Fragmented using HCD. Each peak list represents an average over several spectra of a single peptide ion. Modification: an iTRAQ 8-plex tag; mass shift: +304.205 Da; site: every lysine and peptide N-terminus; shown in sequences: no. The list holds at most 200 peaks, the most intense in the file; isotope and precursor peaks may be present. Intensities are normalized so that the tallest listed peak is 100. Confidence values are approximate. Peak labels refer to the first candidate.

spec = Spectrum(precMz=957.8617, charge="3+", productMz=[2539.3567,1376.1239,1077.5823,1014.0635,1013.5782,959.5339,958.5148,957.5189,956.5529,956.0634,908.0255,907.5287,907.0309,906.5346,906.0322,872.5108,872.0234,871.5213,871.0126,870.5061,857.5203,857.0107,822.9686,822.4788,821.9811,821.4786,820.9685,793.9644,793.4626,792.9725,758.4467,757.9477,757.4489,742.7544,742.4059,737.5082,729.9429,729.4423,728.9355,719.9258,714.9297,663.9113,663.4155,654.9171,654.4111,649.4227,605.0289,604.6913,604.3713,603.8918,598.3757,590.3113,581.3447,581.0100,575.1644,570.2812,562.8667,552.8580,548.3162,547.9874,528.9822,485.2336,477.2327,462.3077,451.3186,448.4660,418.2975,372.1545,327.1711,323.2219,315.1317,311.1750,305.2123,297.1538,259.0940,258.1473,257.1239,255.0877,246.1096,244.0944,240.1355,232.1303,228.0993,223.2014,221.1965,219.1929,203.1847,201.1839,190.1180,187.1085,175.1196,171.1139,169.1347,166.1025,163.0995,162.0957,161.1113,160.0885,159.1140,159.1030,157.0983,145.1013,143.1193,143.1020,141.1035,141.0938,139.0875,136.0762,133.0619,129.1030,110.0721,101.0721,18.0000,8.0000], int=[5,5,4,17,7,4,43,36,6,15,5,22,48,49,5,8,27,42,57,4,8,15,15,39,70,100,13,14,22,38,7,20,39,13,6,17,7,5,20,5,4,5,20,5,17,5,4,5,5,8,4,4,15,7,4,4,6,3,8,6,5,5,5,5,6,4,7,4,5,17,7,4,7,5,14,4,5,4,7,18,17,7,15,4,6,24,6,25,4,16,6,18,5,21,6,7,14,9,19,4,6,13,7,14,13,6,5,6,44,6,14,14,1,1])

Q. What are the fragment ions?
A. 133.0619 = y1, 232.1303 = y2, 477.2327 = y5, 590.3113 = y6, 737.5082 = b1, 462.3077 = b3(2+), 663.4155 = b7(2+), 728.9355 = b8(2+), 757.4489 = b9(2+), 792.9725 = b10(2+), 821.4786 = b11(2+), 871.0126 = b12(2+), 906.5346 = b13(2+), 956.0634 = b14(2+), 1013.5782 = b15(2+), 603.8918 = b6-H2O(2+), 604.3713 = b6-NH3(2+), 654.4111 = b7-H2O(2+), 719.9258 = b8-H2O(2+), 129.1030 = internal-GV-CO, 143.1193 = internal-VA-CO, 157.0983 = internal-GV, 159.1140 = internal-VS-CO, 171.1139 = internal-VA, 187.1085 = internal-VS, 228.0993 = internal-SAS-H2O, 240.1355 = internal-GLS-H2O, 244.0944 = internal-DQ, 246.1096 = internal-SAS, 257.1239 = internal-QAG, 258.1473 = internal-GLS, 315.1317 = internal-DQA, 372.1545 = internal-DQAG, 101.0721 = immonium Q, 305.2123 = cleaved tag, 654.9171 = b7-H2O(2+) iso1, 663.9113 = b7(2+) iso1, 729.4423 = b8(2+) iso1, 729.9429 = b8(2+) iso2, 757.9477 = b9(2+) iso1, 758.4467 = b9(2+) iso2, 793.4626 = b10(2+) iso1, 793.9644 = b10(2+) iso2, 821.9811 = b11(2+) iso1, 822.4788 = b11(2+) iso2, 822.9686 = b11(2+) iso3, 871.5213 = b12(2+) iso1, 872.0234 = b12(2+) iso2, 872.5108 = b12(2+) iso3, 907.0309 = b13(2+) iso1, 907.5287 = b13(2+) iso2, 908.0255 = b13(2+) iso3, 956.5529 = b14(2+) iso1

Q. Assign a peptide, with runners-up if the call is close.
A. KVSISTTMGAGVAVDQAGLSASVN
Probability correct: 99%

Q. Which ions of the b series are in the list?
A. b1, b3, b7, b8, b9, b10, b11, b12, b13, b14 and b15.

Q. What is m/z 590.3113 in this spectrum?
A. m/z 590.3113: y6, the last 6 residues (LSASVN), charge 1+.